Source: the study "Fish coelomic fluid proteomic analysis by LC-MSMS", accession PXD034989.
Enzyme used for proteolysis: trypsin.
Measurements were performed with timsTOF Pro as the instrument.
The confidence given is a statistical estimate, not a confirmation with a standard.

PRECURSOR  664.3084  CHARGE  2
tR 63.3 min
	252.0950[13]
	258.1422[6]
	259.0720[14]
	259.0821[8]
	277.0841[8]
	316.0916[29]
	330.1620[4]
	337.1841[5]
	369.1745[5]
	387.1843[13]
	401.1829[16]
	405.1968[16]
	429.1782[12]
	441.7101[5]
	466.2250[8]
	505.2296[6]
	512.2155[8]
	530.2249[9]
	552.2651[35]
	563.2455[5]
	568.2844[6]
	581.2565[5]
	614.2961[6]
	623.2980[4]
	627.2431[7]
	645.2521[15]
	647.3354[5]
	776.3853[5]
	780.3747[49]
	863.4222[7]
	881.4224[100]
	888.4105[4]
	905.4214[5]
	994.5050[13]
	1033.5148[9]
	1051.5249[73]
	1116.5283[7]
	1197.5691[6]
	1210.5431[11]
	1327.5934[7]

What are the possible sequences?
EM(ox)GLTDLFEEK (99%)

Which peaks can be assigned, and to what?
[(881.4224, "y7"), (1051.5249, "y9"), (780.3747, "y6"), (552.2651, "y4"), (316.0916, "b3-18"), (405.1968, "y3"), (645.2521, "b6-18"), (259.0720, "b2-18"), (387.1843, "y3-18"), (994.5050, "y8"), (429.1782, "b4-18"), (530.2249, "b5-18"), (1033.5148, "y9-18"), (277.0841, "b2"), (258.1422, "y2-18"), (505.2296, "int. DLFE"), (647.3354, "y5-18"), (330.1620, "int. LTD")]

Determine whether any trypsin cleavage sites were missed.
Count: 0.

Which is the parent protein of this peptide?
Heparin cofactor 2 (LOC106580206, A0A1S3NM66, Salmo salar), residues 425 to 435 (not unique: other genes encoding it, 1).

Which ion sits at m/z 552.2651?
The peak at m/z 552.2651 is the ion y4, which here means the last 4 residues (FEEK), charge 1+.

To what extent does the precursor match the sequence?
m/z (calc) = 664.3079; error = +0.7 ppm.